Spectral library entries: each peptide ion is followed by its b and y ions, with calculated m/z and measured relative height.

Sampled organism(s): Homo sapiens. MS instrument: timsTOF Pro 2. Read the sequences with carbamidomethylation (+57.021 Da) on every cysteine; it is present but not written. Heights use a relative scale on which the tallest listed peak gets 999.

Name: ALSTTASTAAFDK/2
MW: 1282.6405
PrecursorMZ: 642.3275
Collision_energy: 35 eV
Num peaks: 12
272.16 712 b3
409.21 489 y3
480.25 999 y4
545.29 808 b6
551.28 733 y5
652.33 553 y6
739.36 404 y7
804.41 468 b9
810.40 234 y8
911.45 670 y9
1012.49 223 y10
1099.53 584 y11

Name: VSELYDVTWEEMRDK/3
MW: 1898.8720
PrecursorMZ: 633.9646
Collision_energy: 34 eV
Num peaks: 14
316.15 964 b3
418.24 870 y3
654.80 517 y10 2+
678.32 141 y5
707.32 846 b6
736.33 552 y11 2+
792.87 999 y12 2+
807.37 717 y6
900.91 552 y14 2+
993.45 482 y7
1094.49 764 y8
1193.56 482 y9
1308.59 411 y10
1471.65 458 y11

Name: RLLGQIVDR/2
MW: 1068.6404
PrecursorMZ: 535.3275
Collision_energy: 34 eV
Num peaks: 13
270.19 820 b2
383.28 820 b3
389.21 747 y3
440.30 579 b4
502.30 999 y4
568.36 379 b5
630.36 778 y5
681.44 610 b6
687.38 358 y6
780.51 620 b7
800.46 757 y7
895.54 831 b8
913.55 558 y8

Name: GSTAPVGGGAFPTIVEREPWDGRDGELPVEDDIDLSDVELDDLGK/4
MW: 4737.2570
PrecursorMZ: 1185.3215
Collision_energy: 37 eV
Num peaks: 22
246.11 196 b3
317.15 886 b4
414.20 371 b5
432.25 587 y4
513.27 598 b6
547.27 350 y5
570.29 649 b7
627.31 402 b8
660.36 999 y6
684.33 433 b9
789.40 814 y7
888.47 268 y8
902.44 309 b11
993.97 834 y18 2+
1003.49 484 y9
1063.02 206 b21 2+
1090.53 216 y10
1091.53 412 b22 2+
1201.06 865 y22 2+
1307.62 278 y24 2+
1318.64 505 y12
1474.73 639 b29 2+

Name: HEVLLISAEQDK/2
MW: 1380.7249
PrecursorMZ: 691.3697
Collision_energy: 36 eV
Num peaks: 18
267.11 905 b2
366.18 369 b3
390.20 67 y3
479.26 718 b4
519.24 60 y4
590.28 335 y5
592.35 503 b5
677.31 811 y6
705.43 402 b6
790.39 999 y7
792.46 349 b7
863.50 563 b8
903.48 154 y8
992.54 235 b9
1016.56 315 y9
1115.63 282 y10
1235.63 194 b11
1244.67 349 y11

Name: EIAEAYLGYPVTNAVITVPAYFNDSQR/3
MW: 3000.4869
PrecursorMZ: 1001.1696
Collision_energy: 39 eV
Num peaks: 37
243.13 101 b2
314.17 118 b3
390.21 29 y3
443.21 149 b4
505.24 13 y4
514.25 200 b5
549.25 547 y9 2+
598.79 102 y10 2+
619.28 89 y5
649.31 61 y11 2+
677.31 560 b6
705.85 115 y12 2+
755.39 130 y13 2+
766.35 135 y6
790.40 415 b7
847.42 147 b8
898.45 58 y16 2+
929.41 102 y7
996.51 119 y18 2+
1000.45 54 y8
1010.48 328 b9
1078.04 98 y19 2+
1097.50 999 y9
1106.56 24 y20 2+
1107.54 74 b10
1163.10 88 y21 2+
1196.57 131 y10
1206.60 48 b11
1244.63 61 y22 2+
1297.62 105 y11
1307.65 68 b12
1410.70 176 y12
1421.69 52 b13
1492.73 61 b14
1509.77 45 y13
1580.81 37 y14
1591.80 44 b15

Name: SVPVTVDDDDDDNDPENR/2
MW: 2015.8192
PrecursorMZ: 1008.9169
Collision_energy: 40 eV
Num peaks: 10
289.16 999 y2
383.23 628 b4
515.26 799 y4
744.33 671 y6
813.40 500 b8
974.38 485 y8
1089.41 300 y9
1204.43 414 y10
1319.46 671 y11
1434.49 814 y12

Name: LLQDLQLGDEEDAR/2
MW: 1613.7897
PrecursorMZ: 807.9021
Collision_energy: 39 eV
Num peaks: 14
246.16 999 y2
355.23 305 b3
470.26 491 b4
490.23 517 y4
583.34 466 b5
619.27 466 y5
711.40 288 b6
734.30 372 y6
791.32 483 y7
824.49 703 b7
904.40 593 y8
1032.46 415 y9
1145.54 305 y10
1260.57 76 y11